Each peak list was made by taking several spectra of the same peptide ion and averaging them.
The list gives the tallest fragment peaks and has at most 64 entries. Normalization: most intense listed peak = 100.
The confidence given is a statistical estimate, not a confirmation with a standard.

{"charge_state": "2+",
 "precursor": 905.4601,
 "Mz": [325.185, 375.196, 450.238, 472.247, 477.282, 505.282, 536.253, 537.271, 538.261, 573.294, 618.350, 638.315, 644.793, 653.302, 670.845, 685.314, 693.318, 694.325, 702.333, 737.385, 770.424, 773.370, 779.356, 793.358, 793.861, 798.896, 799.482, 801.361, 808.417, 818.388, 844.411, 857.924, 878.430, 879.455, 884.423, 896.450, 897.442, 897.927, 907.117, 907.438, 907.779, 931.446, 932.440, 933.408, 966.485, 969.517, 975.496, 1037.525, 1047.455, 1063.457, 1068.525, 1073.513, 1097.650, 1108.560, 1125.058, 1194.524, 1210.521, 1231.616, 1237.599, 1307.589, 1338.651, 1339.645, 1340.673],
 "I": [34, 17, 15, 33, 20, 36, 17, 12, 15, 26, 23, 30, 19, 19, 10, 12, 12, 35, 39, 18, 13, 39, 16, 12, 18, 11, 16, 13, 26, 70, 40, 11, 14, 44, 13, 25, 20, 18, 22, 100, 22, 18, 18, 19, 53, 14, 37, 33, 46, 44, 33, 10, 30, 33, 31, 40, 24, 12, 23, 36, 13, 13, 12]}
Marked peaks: y9 966.49; y8 879.46; b8 844.41; b6 702.33; b7 773.37; b3 325.19; y11 1108.56; b4 472.25; y10 1037.53; y5 638.32; y7 808.42; b5 573.29; p-H2O++ 896.45; y12 1237.60; b9 iso1 932.44; y6 737.39; b9 931.45; int. NLF 375.20; y3 450.24; y13 iso1 1339.65; y13 1338.65; b6-NH3 685.31; y4 537.27; b11 1073.51
Peptide call: PNLFTEAASAAVTSFQR - 0.99
Mods: none
Matched intensity: 39%
Residues whose order the peaks leave open: P1-L3, F15-R17

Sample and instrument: The sample comes from Zea mays. Method used for fragmentation: CID.